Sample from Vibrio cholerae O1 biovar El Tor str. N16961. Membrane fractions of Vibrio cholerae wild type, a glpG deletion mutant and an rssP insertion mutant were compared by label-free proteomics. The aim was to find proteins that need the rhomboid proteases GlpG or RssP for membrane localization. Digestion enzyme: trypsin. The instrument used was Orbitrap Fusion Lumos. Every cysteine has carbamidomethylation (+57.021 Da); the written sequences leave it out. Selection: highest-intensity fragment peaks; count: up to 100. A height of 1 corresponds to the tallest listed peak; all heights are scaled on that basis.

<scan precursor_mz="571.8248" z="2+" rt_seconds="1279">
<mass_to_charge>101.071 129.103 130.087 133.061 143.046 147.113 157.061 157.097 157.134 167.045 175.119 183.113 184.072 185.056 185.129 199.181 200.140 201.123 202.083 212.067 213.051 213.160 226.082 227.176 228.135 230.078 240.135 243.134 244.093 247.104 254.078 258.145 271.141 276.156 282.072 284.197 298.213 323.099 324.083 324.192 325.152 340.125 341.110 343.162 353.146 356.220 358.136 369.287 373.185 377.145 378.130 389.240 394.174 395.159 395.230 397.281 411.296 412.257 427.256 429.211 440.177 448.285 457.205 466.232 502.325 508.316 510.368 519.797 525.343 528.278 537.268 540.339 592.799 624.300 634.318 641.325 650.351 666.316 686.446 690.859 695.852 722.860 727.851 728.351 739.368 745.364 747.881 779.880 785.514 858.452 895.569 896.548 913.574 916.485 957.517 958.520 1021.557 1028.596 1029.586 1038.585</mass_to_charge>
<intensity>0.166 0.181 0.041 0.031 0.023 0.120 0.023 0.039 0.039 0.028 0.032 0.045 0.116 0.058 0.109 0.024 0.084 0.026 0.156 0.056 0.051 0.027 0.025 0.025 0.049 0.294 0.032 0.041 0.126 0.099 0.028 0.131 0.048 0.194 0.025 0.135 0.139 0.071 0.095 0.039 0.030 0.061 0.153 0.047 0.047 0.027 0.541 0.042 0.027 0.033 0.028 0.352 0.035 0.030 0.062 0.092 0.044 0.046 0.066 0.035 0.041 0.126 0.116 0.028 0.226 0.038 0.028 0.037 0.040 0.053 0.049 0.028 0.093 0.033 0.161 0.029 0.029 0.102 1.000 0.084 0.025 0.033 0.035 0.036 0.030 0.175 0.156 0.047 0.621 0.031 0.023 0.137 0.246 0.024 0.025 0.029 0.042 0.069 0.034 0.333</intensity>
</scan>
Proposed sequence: NDQVLAIIEK - 0.99
Bond coverage: 8 of 9; Protein's organism: Vibrio cholerae; Precursor neutral mass: 1141.635 Da; Stretches of unproven order: L5-A6
Peak annotations: imm. Q at 101.07 | y1-18 at 129.10 | y1-17 at 130.09 | y1 at 147.11 | internal LA-28 at 157.13 | internal LA at 185.13 | internal II-28 at 199.18 | internal QV-28 at 200.14 | a2 at 202.08 | b2-18 at 212.07 | b2-17 at 213.05 | internal VL at 213.16 | internal II at 227.18 | internal QV at 228.14 | b2 at 230.08 | internal IE at 243.13 | internal DQ at 244.09 | y2-18 at 258.15 | y2 at 276.16 | internal VLA at 284.20 | internal LAI at 298.21 | b3-18 at 340.13 | b3-17 at 341.11 | internal DQV at 343.16 | internal IIE at 356.22 | b3 at 358.14 | y3 at 389.24 | internal VLAI at 397.28 | internal LAII at 411.30 | internal QVLA at 412.26 | internal AIIE at 427.26 | a4 at 429.21 | b4-17 at 440.18 | y8-18^2 at 448.29 | b4 at 457.21 | y4 at 502.33 | b6-17 at 624.30 | b6 at 641.33 | y6 at 686.45 | y7 at 785.51 | y8-18 at 895.57 | y8-17 at 896.55 | y8 at 913.57 | y9 at 1028.60